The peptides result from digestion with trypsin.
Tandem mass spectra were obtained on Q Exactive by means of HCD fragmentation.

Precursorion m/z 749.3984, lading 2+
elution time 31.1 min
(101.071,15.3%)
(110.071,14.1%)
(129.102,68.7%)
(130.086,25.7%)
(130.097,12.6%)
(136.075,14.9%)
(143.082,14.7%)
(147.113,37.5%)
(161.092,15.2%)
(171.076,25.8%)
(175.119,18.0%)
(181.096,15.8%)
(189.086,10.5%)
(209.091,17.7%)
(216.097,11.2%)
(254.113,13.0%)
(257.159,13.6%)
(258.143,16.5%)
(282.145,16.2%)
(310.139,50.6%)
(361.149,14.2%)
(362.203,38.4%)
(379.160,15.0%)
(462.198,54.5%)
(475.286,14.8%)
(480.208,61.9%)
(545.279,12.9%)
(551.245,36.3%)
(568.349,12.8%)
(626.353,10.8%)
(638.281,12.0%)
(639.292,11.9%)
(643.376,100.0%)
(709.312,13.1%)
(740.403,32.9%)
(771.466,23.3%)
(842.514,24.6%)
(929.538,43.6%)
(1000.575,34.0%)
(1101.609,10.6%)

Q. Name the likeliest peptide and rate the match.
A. (pyro)-QPTSTASAKPALSQK (prob. 99%)

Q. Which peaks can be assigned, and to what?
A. immonium Q 101.071, y1-18 129.102, y1-17 130.086, y1 147.113, internal-TS-28 161.092, internal-TS-18 171.076, a2 181.096, internal-TS 189.086, b2 209.091, internal-SQ 216.097, y2-18 257.159, y2-17 258.143, a3 282.145, b3 310.139, y3 362.203, b4-18 379.160, y4 475.286, b5-18 480.208, b6-18 551.245, y6-17 626.353, b7-18 638.281, y6 643.376, b8-18 709.312, y7 771.466, y8 842.514, y9 929.538, y10 1000.575

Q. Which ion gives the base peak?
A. Peak m/z 643.376 -> y6: the last 6 residues (PALSQK), charge 1+.